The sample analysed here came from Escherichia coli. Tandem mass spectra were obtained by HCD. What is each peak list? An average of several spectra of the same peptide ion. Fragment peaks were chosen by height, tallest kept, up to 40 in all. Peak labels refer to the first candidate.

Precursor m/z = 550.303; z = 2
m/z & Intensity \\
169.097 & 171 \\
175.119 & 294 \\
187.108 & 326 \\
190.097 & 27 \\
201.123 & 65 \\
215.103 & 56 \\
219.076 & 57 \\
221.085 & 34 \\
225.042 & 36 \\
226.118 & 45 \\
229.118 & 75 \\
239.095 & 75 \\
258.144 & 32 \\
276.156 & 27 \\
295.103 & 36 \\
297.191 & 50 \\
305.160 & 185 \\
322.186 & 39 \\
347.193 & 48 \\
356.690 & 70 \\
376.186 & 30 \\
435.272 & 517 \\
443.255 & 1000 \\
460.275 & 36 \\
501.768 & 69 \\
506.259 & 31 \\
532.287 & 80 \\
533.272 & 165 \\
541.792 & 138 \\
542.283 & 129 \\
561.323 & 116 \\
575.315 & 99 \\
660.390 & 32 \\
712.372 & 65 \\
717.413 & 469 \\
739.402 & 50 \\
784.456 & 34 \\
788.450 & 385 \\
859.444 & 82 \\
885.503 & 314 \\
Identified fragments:
- 276.156: y2 +EK
- 347.193: y3 +A
- 460.275: y4 +L
- 561.323: y5 +T
- 660.390: y6 +V
- 717.413: y7 +G
- 788.450: y8 +A
- 885.503: y9 +P
- 443.255: y9^2
- 215.103: b2 +DV
- 258.144: y2-18
- 322.186: y6-17^2
- 187.108: a2
- 541.792: precursor-17^2
- 169.097: internal-PA
- 201.123: internal-VT
- 226.118: internal-PAG
Potential peptides:
1. DVPAGVTLAEK: almost certain, 99%
Modified residues: none | Chemical formula: C48H82N12O17 | Calculated monoisotopic mass: 1098.5921 Da | Bonds covered: 8 of 10 | Protein: Periplasmic oligopeptide-binding protein OppA (oppA, P23843)